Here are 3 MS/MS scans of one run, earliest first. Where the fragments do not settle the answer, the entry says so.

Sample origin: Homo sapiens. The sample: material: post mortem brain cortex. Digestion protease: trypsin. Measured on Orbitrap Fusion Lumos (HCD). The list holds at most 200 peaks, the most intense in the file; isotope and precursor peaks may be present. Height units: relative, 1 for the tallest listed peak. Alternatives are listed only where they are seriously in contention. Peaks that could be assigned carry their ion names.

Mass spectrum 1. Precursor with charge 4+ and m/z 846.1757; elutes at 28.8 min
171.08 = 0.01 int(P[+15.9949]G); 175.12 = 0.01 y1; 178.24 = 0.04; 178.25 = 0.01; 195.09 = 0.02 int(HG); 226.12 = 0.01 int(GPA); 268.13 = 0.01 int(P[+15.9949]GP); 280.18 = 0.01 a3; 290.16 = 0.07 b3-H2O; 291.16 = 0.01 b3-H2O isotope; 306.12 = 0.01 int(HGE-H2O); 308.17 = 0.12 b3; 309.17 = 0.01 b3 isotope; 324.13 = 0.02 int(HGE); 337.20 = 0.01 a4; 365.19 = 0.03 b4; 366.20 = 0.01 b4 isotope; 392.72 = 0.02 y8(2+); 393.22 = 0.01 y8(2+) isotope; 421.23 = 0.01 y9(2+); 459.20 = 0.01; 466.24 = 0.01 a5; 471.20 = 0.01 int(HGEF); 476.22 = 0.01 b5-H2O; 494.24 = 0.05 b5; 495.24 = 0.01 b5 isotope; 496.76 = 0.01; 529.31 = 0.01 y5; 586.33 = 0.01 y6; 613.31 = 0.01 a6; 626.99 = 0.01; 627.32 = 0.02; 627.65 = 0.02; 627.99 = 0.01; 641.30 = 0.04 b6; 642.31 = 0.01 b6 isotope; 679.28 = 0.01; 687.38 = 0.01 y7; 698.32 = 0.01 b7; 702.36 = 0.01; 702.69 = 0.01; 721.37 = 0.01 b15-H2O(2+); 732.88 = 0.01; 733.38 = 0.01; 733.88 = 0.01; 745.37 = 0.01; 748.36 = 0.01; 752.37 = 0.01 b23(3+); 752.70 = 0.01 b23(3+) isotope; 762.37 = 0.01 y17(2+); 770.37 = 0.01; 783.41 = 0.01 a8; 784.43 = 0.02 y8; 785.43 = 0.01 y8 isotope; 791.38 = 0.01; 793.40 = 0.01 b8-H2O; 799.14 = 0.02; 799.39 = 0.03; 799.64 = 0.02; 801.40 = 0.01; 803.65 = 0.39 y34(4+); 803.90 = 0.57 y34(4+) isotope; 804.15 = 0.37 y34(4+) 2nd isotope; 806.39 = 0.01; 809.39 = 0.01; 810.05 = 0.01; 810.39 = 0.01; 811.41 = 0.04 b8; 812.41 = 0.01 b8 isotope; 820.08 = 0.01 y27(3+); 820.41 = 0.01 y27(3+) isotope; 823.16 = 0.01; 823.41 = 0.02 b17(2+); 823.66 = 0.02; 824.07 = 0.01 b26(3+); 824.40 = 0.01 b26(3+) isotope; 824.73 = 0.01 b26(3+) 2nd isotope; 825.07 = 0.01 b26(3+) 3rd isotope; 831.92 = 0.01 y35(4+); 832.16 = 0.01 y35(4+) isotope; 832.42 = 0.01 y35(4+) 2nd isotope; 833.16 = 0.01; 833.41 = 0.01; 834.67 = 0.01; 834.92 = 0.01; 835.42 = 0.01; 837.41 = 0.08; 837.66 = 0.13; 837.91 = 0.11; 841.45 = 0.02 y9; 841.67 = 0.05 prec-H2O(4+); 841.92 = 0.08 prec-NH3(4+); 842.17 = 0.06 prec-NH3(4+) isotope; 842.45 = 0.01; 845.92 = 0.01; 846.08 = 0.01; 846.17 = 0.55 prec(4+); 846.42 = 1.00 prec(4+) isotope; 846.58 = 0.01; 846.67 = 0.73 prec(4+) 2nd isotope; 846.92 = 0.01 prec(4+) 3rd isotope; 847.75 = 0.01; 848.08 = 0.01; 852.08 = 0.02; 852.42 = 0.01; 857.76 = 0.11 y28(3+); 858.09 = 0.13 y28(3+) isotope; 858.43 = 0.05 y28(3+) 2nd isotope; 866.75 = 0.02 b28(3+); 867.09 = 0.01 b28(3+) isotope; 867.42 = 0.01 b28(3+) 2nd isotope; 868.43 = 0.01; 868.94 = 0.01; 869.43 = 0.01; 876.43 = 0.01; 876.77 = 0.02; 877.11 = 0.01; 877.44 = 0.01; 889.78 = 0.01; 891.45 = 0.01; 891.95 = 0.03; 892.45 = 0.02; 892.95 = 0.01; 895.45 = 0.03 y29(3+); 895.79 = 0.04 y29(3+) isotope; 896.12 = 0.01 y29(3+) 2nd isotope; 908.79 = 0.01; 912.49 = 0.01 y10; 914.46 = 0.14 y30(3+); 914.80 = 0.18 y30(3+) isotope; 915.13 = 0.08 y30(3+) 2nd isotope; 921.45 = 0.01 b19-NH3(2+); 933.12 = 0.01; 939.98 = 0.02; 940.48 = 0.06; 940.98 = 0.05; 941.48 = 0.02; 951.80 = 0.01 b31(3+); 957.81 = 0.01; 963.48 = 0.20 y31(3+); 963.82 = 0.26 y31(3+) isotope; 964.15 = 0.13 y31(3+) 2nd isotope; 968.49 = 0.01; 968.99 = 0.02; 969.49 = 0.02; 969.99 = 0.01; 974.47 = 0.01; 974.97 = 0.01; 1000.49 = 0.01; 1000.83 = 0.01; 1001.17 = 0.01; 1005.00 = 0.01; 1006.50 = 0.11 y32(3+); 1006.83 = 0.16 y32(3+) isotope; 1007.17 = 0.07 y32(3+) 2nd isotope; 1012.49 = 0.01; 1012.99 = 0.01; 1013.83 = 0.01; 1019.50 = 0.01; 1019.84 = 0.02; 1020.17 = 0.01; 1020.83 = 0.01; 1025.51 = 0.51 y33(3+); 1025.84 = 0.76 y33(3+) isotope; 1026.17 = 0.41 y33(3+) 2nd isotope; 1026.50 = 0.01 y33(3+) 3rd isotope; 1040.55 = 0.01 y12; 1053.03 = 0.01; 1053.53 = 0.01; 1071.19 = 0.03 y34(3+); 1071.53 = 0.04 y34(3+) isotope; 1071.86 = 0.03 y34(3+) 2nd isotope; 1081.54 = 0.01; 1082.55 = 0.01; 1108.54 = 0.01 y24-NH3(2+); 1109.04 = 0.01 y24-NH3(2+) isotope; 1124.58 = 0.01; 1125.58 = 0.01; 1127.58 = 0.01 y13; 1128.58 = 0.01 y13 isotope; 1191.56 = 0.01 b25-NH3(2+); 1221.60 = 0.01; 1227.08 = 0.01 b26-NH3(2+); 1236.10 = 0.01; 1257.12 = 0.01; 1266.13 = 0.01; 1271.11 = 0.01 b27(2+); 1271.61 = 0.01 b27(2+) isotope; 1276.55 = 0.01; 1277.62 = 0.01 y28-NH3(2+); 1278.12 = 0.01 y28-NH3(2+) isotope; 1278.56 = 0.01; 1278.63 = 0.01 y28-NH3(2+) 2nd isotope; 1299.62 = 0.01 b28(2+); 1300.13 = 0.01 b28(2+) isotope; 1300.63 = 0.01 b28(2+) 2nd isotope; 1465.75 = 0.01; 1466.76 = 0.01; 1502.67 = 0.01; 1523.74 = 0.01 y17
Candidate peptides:
- GLHGEFGLP[+15.9949]GPAGPRGERGPP[+15.9949]GESGAAGPTGPIGSR (low)

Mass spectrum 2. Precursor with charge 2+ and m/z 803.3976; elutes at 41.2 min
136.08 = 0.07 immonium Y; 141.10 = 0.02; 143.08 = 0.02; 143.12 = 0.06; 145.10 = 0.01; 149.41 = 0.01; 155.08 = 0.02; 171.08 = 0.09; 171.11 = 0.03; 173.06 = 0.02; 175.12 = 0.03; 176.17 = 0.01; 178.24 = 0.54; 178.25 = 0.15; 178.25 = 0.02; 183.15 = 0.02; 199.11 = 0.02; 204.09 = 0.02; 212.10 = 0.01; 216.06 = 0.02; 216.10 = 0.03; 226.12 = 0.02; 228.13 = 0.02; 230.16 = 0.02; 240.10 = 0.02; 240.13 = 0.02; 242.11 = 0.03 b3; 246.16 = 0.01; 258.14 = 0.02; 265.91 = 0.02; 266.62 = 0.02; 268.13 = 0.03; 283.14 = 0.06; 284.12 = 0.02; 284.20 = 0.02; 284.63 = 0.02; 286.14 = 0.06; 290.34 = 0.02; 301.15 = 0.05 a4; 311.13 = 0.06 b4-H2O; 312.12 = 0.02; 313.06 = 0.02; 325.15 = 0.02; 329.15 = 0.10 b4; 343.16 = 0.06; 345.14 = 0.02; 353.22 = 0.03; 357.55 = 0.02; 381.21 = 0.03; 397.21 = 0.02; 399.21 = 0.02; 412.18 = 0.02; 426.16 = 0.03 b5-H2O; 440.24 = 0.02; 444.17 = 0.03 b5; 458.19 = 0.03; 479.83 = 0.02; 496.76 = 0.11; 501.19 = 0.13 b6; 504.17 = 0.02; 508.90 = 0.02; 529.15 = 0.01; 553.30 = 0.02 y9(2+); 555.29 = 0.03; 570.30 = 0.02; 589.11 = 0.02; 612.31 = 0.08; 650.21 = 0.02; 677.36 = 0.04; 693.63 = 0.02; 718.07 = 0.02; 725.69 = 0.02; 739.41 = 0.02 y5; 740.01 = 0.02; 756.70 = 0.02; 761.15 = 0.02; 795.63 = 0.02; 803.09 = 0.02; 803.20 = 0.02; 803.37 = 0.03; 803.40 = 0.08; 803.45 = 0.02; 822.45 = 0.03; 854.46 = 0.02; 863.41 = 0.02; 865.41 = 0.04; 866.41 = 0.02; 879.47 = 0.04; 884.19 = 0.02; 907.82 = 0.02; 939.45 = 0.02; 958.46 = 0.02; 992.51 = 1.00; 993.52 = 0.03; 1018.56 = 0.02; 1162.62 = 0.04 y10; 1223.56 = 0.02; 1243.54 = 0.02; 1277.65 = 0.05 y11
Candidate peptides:
- SGPSDGPTAPYQPR[+10.0083]R[+10.0083] (very low)

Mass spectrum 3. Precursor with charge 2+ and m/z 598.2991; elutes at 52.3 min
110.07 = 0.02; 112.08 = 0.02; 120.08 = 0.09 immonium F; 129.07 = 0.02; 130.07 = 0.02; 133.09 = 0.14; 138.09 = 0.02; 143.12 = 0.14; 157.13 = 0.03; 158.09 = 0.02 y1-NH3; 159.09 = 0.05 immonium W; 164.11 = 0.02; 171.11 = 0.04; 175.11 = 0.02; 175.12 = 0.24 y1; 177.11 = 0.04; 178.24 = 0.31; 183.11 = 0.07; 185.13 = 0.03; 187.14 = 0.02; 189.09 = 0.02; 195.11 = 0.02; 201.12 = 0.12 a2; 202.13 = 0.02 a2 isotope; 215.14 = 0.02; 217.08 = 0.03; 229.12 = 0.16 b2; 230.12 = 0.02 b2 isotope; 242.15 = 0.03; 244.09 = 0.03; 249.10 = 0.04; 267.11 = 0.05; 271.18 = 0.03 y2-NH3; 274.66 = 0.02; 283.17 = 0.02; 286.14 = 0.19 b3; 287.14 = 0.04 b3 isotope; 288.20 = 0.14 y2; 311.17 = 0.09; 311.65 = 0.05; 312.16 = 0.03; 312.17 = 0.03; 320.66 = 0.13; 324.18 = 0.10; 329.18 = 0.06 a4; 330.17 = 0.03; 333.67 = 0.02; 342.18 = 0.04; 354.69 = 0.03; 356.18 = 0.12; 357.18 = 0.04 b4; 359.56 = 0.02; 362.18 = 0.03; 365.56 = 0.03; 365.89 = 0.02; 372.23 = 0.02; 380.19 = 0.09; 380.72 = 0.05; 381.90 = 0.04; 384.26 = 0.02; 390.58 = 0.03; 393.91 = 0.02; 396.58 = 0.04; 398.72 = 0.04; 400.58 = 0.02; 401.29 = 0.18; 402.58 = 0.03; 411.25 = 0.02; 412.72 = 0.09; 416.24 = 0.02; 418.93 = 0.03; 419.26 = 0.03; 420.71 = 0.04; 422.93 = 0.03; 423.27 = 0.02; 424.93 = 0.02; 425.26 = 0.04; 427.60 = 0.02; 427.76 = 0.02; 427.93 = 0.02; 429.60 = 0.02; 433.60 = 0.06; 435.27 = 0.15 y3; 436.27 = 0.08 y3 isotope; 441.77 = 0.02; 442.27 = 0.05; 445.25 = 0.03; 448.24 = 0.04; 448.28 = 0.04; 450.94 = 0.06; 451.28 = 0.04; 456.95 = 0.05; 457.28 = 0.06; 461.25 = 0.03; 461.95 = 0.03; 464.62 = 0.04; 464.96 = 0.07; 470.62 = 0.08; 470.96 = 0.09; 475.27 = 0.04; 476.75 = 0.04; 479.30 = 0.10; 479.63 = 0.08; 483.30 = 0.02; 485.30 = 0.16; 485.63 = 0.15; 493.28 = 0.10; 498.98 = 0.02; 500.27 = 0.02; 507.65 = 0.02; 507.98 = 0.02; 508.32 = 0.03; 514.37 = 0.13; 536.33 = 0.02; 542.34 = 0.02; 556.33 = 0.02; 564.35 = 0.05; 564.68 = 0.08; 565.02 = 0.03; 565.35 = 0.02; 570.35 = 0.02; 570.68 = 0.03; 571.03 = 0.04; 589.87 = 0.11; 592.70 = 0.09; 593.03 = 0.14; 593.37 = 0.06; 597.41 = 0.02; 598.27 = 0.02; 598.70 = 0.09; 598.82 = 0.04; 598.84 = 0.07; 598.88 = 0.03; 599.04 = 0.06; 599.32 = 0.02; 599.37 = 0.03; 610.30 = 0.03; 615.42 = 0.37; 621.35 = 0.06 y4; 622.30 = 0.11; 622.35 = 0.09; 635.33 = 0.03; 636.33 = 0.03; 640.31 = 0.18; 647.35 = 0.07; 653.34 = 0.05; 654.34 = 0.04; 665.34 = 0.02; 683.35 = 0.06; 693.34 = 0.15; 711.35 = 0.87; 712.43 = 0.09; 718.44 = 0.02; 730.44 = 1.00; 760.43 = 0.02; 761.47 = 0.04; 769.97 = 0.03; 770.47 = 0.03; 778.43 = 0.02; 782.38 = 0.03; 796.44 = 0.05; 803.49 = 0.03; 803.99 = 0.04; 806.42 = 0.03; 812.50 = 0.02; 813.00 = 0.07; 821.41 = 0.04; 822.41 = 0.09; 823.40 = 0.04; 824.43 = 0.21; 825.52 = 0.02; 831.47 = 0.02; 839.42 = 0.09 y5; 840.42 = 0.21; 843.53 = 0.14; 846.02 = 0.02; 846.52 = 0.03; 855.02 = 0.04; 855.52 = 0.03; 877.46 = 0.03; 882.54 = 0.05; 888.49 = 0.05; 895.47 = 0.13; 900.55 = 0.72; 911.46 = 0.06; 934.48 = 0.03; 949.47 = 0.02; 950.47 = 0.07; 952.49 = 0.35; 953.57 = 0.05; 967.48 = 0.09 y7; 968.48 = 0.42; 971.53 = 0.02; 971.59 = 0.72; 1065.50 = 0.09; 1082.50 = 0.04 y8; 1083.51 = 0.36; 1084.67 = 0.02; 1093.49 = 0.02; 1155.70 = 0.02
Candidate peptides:
- LDGAW[+31.9898]WFLR (very low)
- LDGAWW[+31.9898]FLR (very low)